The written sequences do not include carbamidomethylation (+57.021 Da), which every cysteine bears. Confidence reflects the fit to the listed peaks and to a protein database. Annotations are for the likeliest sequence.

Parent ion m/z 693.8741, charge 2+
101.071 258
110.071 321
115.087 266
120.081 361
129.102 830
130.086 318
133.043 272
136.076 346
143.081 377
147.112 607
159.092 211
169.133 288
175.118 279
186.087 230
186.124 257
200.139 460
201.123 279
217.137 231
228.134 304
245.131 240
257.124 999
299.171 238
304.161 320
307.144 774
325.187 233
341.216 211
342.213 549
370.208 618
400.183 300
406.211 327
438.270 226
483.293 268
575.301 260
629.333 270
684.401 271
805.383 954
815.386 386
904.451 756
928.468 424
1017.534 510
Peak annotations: a2 (115.09); y1-H2O (129.10); y1-NH3 (130.09); imm(C(cam)) (133.04); b2 (143.08); y1 (147.11); int(AN) (186.09); int(NI-CO) (200.14); int(NI) (228.13); b3 (257.12); int(ANI) (299.17); y2 (307.14); int(NIL) (341.22); a4 (342.21); b4 (370.21); int(GDNL) (400.18); y3 (406.21); b5 (483.29); y7 (805.38); y8 (904.45); y9 (1017.53)
Ranked matches:
1. AANILVGDNLVCK (confidence 99%)
Modifications: only the fixed ones
Monoisotopic mass: 1385.7337 Da
Share of listed intensity explained: 65%
Bond coverage: 8 of 12
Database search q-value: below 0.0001

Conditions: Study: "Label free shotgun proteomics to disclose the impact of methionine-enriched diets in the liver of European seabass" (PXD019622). Taxonomy: Dicentrarchus labrax. The peptides come from proteins digested with trypsin. MS/MS acquired on Q Exactive.